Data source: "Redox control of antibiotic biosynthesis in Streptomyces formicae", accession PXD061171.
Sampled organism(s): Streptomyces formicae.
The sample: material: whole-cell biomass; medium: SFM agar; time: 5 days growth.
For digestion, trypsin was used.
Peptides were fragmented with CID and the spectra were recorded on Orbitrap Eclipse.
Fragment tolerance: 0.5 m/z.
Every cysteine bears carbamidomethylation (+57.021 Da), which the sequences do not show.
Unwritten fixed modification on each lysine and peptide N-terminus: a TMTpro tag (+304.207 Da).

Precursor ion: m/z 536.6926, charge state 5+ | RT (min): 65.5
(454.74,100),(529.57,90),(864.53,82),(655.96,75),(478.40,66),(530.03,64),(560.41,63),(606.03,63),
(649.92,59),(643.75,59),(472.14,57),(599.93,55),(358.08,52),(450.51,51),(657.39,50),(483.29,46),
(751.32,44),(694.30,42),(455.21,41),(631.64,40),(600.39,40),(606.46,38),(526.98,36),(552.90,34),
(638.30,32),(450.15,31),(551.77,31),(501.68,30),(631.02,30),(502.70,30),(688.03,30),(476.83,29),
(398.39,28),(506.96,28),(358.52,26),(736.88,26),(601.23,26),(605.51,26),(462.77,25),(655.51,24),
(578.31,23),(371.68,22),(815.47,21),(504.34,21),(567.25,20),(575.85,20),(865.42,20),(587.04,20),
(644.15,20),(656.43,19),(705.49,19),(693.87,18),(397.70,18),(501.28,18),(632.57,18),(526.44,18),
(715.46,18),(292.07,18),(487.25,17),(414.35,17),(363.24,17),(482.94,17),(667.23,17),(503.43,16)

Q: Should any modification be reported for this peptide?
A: Nope.

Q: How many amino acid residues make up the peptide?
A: Length: 17 residues.

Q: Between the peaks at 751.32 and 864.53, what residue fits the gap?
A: Subtraction gives 113.21, which matches the residue mass of leucine or isoleucine (L/I) (113.08).

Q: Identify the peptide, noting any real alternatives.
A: YVALIHTAKPFDNEHCR
Assignment confidence: almost certain, 99%

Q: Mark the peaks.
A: {"864.53": "b5", "655.96": "b12+++", "560.41": "y11+++", "606.03": "y12+++", "643.75": "y13+++", "472.14": "y3", "751.32": "b4", "638.30": "b3", "551.77": "b7++", "567.25": "b2", "865.42": "b5 isotope", "501.28": "b6++"}

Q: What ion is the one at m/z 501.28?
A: The m/z 501.28 peak is b6++, meaning the first 6 residues (YVALIH), charge 2+.